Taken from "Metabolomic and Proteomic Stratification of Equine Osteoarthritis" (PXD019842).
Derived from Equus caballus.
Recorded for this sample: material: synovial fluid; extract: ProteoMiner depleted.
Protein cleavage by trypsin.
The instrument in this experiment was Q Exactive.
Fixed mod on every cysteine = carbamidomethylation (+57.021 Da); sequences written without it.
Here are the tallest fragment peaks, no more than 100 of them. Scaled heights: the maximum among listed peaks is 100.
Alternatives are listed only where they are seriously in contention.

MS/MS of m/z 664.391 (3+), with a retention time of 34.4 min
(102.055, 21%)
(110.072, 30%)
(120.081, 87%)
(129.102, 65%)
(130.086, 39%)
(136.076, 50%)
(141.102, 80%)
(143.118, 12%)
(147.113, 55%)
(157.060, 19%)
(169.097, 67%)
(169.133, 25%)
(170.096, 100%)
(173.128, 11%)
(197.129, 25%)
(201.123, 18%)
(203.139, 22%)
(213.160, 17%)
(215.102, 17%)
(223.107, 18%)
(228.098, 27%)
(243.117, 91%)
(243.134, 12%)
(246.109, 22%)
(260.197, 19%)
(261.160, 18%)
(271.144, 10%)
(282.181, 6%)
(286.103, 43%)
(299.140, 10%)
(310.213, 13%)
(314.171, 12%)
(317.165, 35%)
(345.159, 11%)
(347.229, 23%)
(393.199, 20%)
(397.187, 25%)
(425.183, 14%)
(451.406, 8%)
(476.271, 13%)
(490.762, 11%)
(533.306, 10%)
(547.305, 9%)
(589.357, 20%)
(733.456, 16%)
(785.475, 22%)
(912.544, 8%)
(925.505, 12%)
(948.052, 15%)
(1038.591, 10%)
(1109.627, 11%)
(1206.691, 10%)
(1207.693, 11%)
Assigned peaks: y1 147.113; y2 260.197; y3 347.229; y4 476.271; y5 589.357; y7 785.475; y13^2+ 733.456; b2 169.097; b3 282.181; b9^2+ 490.762; b10^2+ 547.305; b11 1206.691; y1-H2O 129.102; y1-NH3 130.086; a2 141.102; int LPV 310.213; int ALE 314.171; imm E 102.055; b11 isotope 1207.693
Peptide: PALEDLRQGLLPVLESLK
Chance of being right: 99%
Elemental formula: C90H155N23O27
Intensity explained: 37%
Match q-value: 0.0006
Species: Equus caballus
Precursor neutral mass: 1990.151 Da
Residues whose order the peaks leave open: P1-A2, E4-D5, L6-G9, P12-V13